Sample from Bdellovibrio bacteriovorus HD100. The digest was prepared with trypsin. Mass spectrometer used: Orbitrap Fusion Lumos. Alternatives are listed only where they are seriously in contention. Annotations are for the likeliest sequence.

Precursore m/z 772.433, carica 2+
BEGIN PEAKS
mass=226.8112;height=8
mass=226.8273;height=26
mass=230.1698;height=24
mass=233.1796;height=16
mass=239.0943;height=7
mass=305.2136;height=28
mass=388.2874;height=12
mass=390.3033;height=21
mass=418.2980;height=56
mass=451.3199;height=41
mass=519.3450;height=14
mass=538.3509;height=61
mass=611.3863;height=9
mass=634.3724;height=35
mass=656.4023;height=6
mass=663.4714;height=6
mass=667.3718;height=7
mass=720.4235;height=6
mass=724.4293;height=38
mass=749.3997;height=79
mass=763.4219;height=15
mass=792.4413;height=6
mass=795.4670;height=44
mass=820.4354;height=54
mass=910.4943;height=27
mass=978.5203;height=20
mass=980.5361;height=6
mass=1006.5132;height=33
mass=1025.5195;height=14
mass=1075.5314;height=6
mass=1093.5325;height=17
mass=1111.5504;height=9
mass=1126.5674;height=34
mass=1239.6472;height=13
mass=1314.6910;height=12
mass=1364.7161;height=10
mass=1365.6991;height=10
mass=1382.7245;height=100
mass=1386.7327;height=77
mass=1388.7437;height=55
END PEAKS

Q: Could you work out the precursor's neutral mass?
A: Computed: 1542.851 Da. Method: (m/z − 1.00728) × 2.

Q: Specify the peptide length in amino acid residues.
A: 8 residues long.

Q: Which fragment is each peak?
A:
y1 +K[TMTpro]	451.3199
y2 +S	538.3509
y3 +W	724.4293
y4 +A	795.4670
y5 +D	910.4943
y6 +D	1025.5195
y7 +T	1126.5674
b1 +[TMTpro]-L	418.2980
b2 +T	519.3450
b3 +D	634.3724
b4 +D	749.3997
b5 +A	820.4354
b6 +W	1006.5132
b7-H2O	1075.5314
a1	390.3033
a5	792.4413
a6	978.5203
p-H2O++	763.4219
tag ion	305.2136

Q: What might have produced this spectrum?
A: {"[TMTpro]-LTDDAWSK[TMTpro]": "very high, 99%"}

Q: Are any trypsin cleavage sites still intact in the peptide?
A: No missed sites.